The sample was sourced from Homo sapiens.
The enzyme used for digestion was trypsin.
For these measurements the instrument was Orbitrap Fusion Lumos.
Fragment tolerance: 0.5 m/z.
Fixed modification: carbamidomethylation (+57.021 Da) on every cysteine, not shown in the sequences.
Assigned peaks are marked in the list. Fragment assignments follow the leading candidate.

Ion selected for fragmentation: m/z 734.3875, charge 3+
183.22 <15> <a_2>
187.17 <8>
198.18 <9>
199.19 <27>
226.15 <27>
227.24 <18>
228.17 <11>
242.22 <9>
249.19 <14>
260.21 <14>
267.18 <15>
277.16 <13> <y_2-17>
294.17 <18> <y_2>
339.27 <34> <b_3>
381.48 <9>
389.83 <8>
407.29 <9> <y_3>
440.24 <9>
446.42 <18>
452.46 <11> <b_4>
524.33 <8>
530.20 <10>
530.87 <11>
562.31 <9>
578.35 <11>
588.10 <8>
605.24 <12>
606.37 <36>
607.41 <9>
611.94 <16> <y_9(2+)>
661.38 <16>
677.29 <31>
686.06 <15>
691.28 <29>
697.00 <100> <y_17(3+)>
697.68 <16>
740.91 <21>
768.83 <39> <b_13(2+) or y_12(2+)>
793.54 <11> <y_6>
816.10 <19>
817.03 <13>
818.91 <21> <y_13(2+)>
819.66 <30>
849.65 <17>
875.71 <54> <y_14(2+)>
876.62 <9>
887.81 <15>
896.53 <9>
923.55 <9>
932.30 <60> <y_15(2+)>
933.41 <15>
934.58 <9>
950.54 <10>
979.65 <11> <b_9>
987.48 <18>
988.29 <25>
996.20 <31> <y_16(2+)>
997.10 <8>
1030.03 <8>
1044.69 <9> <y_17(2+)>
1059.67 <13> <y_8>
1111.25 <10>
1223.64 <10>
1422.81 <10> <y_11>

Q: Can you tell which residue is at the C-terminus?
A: Lysine (K)

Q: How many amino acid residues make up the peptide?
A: Its length is 18 residues.

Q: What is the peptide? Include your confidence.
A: LPQLLTLAEYHEQEEIFK
Confidence in the match: near certain, 99%